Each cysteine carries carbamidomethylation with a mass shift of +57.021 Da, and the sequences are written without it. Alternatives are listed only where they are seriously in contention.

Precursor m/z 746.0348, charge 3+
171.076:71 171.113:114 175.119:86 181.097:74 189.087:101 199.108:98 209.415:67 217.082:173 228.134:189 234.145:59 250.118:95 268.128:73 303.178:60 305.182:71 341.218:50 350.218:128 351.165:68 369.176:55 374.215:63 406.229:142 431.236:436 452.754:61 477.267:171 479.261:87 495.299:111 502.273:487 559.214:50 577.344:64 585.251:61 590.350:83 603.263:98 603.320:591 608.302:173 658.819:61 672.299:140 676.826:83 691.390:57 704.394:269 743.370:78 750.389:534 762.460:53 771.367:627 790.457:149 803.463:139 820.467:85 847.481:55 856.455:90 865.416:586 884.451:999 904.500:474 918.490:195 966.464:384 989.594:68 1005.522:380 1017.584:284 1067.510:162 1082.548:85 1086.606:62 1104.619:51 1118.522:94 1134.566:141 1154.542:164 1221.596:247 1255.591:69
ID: IVHEEYLPTSTTDFTAGAQR (confidence 99%)
Mods: none; Calculated monoisotopic mass: 2235.0808 Da; Explained intensity: 60%; Backbone bonds with an ion: 17 of 19; Protein: ABC transporter permease (H16_A2257, Q0K9G7); Species: Cupriavidus necator; Observed mass: 2235.083 Da; Residues whose order the peaks leave open: I1-H3
Explained peaks:
175.119	y1 +R
303.178	y2 +Q
374.215	y3 +A
431.236	y4 +G
502.273	y5 +A
603.320	y6 +T
750.389	y7 +F
865.416	y8 +D
966.464	y9 +T
1067.510	y10 +T
1154.542	y11 +S
1255.591	y12 +T
676.826	y13++ +P
350.218	b3 +IVH
479.261	b4 +E
608.302	b5 +E
771.367	b6 +Y
884.451	b7 +L
1082.548	b9 +PT
743.370	a6
856.455	a7
171.076	int(TS-H2O)
171.113	int(PT-CO)
181.097	int(PT-H2O)
189.087	int(TS)
199.108	int(PT)
217.082	int(TD)
559.214	int(HEEY)
603.263	int(PTSTTD)
Probably co-isolated: VQIVHGGVGGISESDVNLATASK/3 at m/z 746.73, with b2 228.134, y2 234.145, y3 305.182, b3 341.218, y4 406.229, y5 477.267, b5 577.344, y6 590.350, b7 691.390, y7 704.394, b8 790.457, y8 803.463, b9 847.481, b10 904.500, y9 918.490, y10 1005.522, b11 1017.584, b12 1104.619, y11 1134.566, y12 1221.596

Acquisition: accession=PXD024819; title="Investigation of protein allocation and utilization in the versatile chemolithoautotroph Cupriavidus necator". The biological source of the sample is Cupriavidus necator H16. Recorded for this sample: strain: H16 (DSM 428); genome: GCA_000009285.2; material: whole cells; setting: chemostat steady state; medium: minimal medium, ammonium limitation (fructose carbon source); dilution rate: 0.20 per hour. Cleavage enzyme: trypsin. Acquired on Q Exactive HF with HCD.